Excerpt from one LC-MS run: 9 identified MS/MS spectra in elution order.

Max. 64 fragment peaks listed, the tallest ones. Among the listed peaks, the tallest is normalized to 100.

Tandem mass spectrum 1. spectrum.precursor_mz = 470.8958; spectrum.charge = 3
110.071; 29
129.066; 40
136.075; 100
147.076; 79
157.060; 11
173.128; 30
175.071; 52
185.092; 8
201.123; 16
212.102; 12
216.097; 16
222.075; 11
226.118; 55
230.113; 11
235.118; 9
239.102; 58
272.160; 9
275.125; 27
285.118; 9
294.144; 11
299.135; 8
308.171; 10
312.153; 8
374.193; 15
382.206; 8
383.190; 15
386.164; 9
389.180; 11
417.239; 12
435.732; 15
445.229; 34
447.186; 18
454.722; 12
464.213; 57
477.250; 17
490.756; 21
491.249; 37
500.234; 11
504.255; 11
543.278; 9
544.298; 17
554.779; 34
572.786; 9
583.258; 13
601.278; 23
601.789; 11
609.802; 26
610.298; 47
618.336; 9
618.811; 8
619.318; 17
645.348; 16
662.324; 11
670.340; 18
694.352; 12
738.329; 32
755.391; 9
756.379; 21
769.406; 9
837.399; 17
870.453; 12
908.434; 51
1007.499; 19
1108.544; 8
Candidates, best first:
#1 SSQTVAVHHPQYG 0.99
Precursor mass error: -2.3 ppm; Source protein: Nectin-3 (NECTIN3, Q9NQS3); Species: Homo sapiens
Peaks accounted for: H immonium 110.07, Y immonium 136.08, a2 147.08, b2-H2O 157.06, internal TV-CO 173.13, b2 175.07, internal TV 201.12, internal QT-H2O 212.10, internal SQ 216.10, internal PQ 226.12, internal QT 230.11, internal HP 235.12, y2 239.10, internal TVA 272.16, internal HH 275.13, b3-H2O 285.12, internal AVH 308.17, internal VHH 374.19, b4-H2O 386.16, internal PQY 389.18, internal AVHH 445.23, y4-NH3 447.19, y8^2+ 454.72, y4 464.21, internal HHPQ 500.23, y9^2+ 504.26, y10^2+ 554.78, y11-H2O^2+ 609.80, y11-NH3^2+ 610.30, y11^2+ 618.81, y12^2+ 662.32, y6 738.33, y7 837.40, y8 908.43, y9 1007.50, y10 1108.54

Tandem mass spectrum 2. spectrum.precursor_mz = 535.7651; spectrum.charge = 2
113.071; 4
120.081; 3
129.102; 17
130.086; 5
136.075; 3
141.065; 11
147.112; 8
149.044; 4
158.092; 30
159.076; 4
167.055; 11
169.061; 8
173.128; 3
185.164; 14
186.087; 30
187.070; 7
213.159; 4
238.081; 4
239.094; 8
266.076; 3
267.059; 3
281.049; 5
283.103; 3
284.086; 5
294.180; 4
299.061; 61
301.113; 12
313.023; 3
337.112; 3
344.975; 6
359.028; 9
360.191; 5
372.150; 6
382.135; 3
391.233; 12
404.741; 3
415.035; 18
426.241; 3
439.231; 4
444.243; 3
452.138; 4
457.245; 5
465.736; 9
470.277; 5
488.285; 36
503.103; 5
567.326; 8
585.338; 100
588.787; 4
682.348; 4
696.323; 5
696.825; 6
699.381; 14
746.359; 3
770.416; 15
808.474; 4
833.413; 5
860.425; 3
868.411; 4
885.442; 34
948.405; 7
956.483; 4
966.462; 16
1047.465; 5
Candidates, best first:
#1 NADANPPPFK 0.99
Precursor mass error: -3.4 ppm; Source protein: Nectin-3 (NECTIN3, Q9NQS3); Species: Homo sapiens
Peaks accounted for: F immonium 120.08, y1-H2O 129.10, y1-NH3 130.09, y1 147.11, a2 158.09, internal AD-CO 159.08, b2-NH3 169.06, b2 186.09, internal AD 187.07, b3-H2O 283.10, b3-NH3 284.09, y2 294.18, b3 301.11, b4 372.15, y3 391.23, internal PPPF 439.23, y4-H2O 470.28, y4 488.29, y5 585.34, y6-NH3 682.35, y6 699.38, y7 770.42, y8-NH3 868.41, y8 885.44, y9 956.48

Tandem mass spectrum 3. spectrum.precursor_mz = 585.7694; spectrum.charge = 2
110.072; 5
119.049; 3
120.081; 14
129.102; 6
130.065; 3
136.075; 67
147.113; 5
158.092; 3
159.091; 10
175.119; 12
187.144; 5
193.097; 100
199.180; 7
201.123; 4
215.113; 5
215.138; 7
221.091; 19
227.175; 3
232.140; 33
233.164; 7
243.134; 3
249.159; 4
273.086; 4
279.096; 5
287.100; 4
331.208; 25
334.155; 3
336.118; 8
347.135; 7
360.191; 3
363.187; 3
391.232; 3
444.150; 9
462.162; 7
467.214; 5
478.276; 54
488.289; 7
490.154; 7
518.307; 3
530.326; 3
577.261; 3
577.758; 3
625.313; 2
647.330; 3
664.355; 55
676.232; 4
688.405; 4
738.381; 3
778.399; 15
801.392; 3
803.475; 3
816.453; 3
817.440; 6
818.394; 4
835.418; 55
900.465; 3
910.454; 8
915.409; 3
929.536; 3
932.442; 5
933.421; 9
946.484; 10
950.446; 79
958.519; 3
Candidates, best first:
#1 GYDGNWFVGR 0.99
Precursor mass error: -1.0 ppm; Source protein: Nectin-3 (NECTIN3, Q9NQS3); Species: Homo sapiens
Peaks accounted for: F immonium 120.08, Y immonium 136.08, y1-NH3 158.09, W immonium 159.09, y1 175.12, a2 193.10, y2-NH3 215.11, b2 221.09, y2 232.14, internal YD 279.10, internal DGN 287.10, y3 331.21, internal WF 334.16, b3 336.12, y8-NH3^2+ 467.21, y4 478.28, b5-NH3 490.15, p-NH3^2+ 577.26, p-NH3^2+ isotope 577.76, y5-NH3 647.33, y5 664.36, b6-NH3 676.23, y6 778.40, y7-NH3 818.39, y7 835.42, y8-H2O 932.44, y8-NH3 933.42, y8 950.45

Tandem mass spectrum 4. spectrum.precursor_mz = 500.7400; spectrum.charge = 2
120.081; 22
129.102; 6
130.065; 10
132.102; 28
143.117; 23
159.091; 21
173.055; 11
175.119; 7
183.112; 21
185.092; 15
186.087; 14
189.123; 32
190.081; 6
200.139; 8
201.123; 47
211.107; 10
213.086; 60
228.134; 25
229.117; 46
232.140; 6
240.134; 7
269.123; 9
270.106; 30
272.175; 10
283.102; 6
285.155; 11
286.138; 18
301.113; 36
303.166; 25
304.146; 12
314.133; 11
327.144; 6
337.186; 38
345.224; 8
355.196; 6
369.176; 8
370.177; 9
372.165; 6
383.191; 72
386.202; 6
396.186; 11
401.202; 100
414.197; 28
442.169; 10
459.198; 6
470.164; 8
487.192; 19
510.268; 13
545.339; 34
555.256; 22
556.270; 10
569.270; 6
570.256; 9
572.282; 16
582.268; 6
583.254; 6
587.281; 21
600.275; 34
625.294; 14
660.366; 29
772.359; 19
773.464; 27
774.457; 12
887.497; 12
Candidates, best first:
#1 LDGQWPDGL 0.99
Precursor mass error: -0.7 ppm; Source protein: Nectin-3 (NECTIN3, Q9NQS3); Species: Homo sapiens
Peaks accounted for: y1 132.10, W immonium 159.09, internal DG 173.06, internal PD-CO 185.09, internal GQ 186.09, y2 189.12, a2 201.12, b2-H2O 211.11, internal PD 213.09, b2 229.12, internal PDG 270.11, b3 286.14, internal DGQ 301.11, y3 304.15, internal GQW 372.17, y4-H2O 383.19, a4 386.20, b4-H2O 396.19, y4 401.20, b4 414.20, internal DGQW 487.19, y5-H2O 569.27, a5 572.28, b5-H2O 582.27, b5-NH3 583.25, y5 587.28, b5 600.28, y7 772.36

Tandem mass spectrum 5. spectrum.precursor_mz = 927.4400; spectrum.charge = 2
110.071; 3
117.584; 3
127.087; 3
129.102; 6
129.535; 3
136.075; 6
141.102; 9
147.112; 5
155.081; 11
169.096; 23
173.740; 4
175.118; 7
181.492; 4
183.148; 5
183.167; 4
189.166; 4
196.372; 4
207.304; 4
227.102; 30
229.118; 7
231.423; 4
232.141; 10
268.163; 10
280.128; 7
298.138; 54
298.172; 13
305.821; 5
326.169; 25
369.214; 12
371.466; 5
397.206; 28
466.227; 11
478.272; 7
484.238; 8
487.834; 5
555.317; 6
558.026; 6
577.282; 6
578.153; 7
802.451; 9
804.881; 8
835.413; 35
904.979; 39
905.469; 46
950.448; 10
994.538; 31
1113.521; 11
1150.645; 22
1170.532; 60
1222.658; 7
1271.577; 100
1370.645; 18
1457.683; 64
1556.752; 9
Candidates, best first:
#1 APEVSVTGYDGNWFVGR 0.99
Precursor mass error: -4.8 ppm; Source protein: Nectin-3 (NECTIN3, Q9NQS3); Species: Homo sapiens
Peaks accounted for: Y immonium 136.08, a2 141.10, b2 169.10, y1 175.12, internal PE 227.10, internal EV 229.12, y2 232.14, b3-H2O 280.13, b3 298.14, internal PEV 326.17, a4 369.21, b4 397.21, b5-H2O 466.23, y4 478.27, b5 484.24, y7 835.41, y8 950.45, y9 1113.52, y10 1170.53, y11 1271.58, y12 1370.65, y13 1457.68, y14 1556.75

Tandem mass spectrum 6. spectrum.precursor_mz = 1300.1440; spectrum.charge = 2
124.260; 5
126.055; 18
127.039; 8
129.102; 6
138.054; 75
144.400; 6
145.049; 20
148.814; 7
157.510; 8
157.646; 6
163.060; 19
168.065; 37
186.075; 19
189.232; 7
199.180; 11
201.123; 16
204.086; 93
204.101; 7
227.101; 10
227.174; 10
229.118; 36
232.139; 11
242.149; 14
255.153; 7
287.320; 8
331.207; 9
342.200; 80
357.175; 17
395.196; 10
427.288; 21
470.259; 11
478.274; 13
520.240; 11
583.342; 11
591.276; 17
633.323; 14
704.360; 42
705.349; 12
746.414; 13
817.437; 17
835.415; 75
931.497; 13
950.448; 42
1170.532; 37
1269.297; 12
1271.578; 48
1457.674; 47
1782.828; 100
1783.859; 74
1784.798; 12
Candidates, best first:
#1 ILDIQYAPEVSVTGYDGNWFVGR 0.99
Precursor mass error: -0.8 ppm; Source protein: Nectin-3 (NECTIN3, Q9NQS3); Species: Homo sapiens
Peaks accounted for: a2 199.18, internal VT 201.12, internal PE 227.10, b2 227.17, internal LD 229.12, y2 232.14, internal IQ 242.15, y3 331.21, b3 342.20, internal DIQ 357.18, internal LDIQ 470.26, y4 478.27, internal DIQY 520.24, b5 583.34, b6 746.41, b7 817.44, y7 835.42, y8 950.45, y10 1170.53, y11 1271.58, y13 1457.67, y16 1782.83

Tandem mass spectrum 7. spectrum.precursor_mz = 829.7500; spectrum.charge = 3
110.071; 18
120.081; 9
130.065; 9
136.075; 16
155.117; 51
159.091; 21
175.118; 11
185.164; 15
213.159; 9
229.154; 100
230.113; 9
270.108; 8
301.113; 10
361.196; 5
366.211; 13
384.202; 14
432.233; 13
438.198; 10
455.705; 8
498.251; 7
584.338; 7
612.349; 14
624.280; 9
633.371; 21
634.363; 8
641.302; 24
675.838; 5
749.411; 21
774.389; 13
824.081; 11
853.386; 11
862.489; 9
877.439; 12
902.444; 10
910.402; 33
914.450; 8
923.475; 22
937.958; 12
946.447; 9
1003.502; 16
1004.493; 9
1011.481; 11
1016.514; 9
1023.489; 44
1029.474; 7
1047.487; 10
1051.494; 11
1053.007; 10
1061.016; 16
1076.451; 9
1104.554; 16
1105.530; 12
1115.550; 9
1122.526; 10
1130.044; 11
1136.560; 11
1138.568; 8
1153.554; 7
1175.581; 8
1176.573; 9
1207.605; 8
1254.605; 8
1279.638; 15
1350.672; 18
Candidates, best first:
#1 [Acetyl]-LDGQWPDGLLASDNTLHFVHPL 0.90
Precursor mass error: +2.1 ppm; Source protein: Nectin-3 (NECTIN3, Q9NQS3); Species: Homo sapiens
Peaks accounted for: H immonium 110.07, F immonium 120.08, W immonium 159.09, y2 229.15, internal PDG 270.11, internal DGQ 301.11, y3 366.21, internal HFV 384.20, b4-H2O 438.20, y5 612.35, b5-H2O 624.28, y12^2+ 675.84, y6 749.41, y7 862.49, y17^2+ 923.48, y18^2+ 1016.51, b19-NH3^2+ 1053.01, b20^2+ 1130.04, y10-NH3 1175.58, y11 1279.64, y12 1350.67

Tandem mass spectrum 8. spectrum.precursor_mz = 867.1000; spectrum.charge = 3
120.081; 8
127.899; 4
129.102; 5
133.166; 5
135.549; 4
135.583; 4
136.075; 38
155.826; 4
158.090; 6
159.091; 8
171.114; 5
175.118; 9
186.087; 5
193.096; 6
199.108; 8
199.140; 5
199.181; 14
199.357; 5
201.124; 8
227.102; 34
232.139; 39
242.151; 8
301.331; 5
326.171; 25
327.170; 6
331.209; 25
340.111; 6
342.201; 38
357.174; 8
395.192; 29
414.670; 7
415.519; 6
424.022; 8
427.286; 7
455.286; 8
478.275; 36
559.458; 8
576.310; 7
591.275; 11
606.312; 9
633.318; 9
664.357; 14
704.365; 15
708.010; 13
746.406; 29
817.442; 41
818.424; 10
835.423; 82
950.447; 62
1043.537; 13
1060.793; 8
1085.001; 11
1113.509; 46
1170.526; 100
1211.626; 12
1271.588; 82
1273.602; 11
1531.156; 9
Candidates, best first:
#1 ILDIQYAPEVSVTGYDGNWFVGR 0.99
Precursor mass error: +1.0 ppm; Source protein: Nectin-3 (NECTIN3, Q9NQS3); Species: Homo sapiens
Peaks accounted for: F immonium 120.08, Y immonium 136.08, y1-NH3 158.09, W immonium 159.09, y1 175.12, internal PE-CO 199.11, a2 199.18, internal VT 201.12, internal PE 227.10, y2 232.14, internal IQ 242.15, internal PEV 326.17, y3 331.21, b3 342.20, internal DIQ 357.17, b4 455.29, y4 478.28, y5 664.36, b6 746.41, b7 817.44, y7 835.42, y8 950.45, b9 1043.54, y9 1113.51, y10 1170.53, b11-H2O 1211.63, y11 1271.59

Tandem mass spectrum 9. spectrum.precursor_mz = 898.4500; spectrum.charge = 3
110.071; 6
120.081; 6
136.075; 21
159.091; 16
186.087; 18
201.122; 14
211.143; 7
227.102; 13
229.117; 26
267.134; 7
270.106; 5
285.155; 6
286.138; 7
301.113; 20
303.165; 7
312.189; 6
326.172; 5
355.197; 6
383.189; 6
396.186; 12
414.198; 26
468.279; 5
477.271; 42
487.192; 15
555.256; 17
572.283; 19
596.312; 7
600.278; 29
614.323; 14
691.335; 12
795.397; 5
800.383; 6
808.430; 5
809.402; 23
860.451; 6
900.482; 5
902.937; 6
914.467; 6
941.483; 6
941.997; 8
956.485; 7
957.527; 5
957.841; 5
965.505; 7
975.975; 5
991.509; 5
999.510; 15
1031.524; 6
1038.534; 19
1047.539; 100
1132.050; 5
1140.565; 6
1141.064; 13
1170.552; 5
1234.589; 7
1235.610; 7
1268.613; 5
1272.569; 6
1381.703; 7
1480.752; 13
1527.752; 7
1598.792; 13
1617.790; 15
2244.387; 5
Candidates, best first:
#1 LDGQWPDGLLASDNTLHFVHPLTF 0.90
Precursor mass error: -0.1 ppm; Source protein: Nectin-3 (NECTIN3, Q9NQS3); Species: Homo sapiens
Peaks accounted for: H immonium 110.07, F immonium 120.08, W immonium 159.09, internal GQ 186.09, a2 201.12, internal PL 211.14, b2 229.12, y2 267.13, internal PDG 270.11, b3 286.14, internal DGQ 301.11, internal PLT 312.19, internal PDGL 383.19, b4-H2O 396.19, b4 414.20, y4 477.27, internal DGQW 487.19, a5 572.28, y5-H2O 596.31, b5 600.28, y5 614.32, y7 860.45, y17^2+ 941.48, b19-H2O^2+ 1031.52, y19-H2O^2+ 1038.53, y19^2+ 1047.54, y20-NH3^2+ 1132.05, y20^2+ 1140.57, y20^2+ isotope 1141.06, b12-H2O 1235.61, y13 1527.75, y14 1598.79

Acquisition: The sample analysed here came from Homo sapiens. Fragmentation by HCD.